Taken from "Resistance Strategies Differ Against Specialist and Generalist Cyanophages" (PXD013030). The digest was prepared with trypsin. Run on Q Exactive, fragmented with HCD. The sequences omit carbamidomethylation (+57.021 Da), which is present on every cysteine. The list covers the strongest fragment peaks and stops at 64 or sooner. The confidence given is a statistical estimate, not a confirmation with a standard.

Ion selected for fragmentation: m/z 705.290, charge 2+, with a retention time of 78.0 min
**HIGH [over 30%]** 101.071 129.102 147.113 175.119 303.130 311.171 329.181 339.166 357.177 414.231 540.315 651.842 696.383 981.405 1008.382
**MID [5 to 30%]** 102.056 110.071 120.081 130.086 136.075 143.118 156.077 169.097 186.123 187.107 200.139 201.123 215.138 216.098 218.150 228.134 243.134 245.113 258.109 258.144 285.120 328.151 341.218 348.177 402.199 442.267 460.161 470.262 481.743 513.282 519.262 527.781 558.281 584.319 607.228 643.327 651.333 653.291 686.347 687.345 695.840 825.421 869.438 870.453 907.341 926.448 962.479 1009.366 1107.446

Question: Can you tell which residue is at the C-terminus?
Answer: Histidine, symbol H.

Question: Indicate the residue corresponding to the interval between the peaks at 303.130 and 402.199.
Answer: Gap 99.069: valine (V), residue mass 99.068.

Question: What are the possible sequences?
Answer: SSQVTGNEFGSCH (confidence 99%)

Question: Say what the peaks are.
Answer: 156.077: y1, 460.161: y4, 607.228: y5, 907.341: y8, 1008.382: y9, 1107.446: y10, 303.130: b3, 402.199: b4, 285.120: b3-H2O, 101.071: imm Q, 102.056: imm E, 110.071: imm H, 120.081: imm F

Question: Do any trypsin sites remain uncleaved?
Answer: Count: 0.

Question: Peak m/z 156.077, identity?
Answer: mz=156.077; ion=y1; description=the last residue (H), charge 1+